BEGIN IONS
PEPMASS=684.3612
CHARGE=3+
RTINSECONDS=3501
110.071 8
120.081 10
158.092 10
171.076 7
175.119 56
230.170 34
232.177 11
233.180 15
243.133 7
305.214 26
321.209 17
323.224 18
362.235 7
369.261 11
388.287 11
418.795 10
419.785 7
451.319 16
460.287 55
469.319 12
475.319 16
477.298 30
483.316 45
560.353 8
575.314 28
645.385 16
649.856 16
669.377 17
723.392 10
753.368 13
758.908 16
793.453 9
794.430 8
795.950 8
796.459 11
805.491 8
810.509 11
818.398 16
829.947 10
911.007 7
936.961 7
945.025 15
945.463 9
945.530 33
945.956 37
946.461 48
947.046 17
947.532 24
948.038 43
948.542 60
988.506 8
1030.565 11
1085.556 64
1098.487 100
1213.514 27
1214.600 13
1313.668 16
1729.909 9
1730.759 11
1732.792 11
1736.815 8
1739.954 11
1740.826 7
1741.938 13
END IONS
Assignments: y1 +R at 175.119, y7 at 753.368, y10 +SEE at 1098.487, y11 +N(deam) at 1213.514, b2++ +(tmtpro)-TK(tmtpro) at 419.785, b3++ +N(deam) at 477.298, b6++ +SEE at 649.856, b7++ +F at 723.392, b8++ +A at 758.908, b9++ +A at 794.430, b10++ +A at 829.947, y1-NH3 at 158.092, immonium F at 120.081, intact tag at 305.214
Likeliest peptide: (tmtpro)-TK(tmtpro)N(deam)SEEFAAAMSR, probability 98%
PTMs: a TMTpro tag on the N-terminus, a TMTpro tag on K2 and deamidation on N3; Monoisotopic mass: 2050.0650 Da; Precursor error: -1.6 ppm; Share of listed intensity explained: 27%; Cleavages seen: 8 of 12; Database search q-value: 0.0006; Protein match: Apolipoprotein B-100 (APOB, P04114); Organism: Homo sapiens; Order taken from the database: T1-K2, S4-E6, M11-S12

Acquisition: The sample analysed here came from Homo sapiens. Digested with trypsin. Spectra were acquired by HCD fragmentation; the instrument was Orbitrap Exploris 480.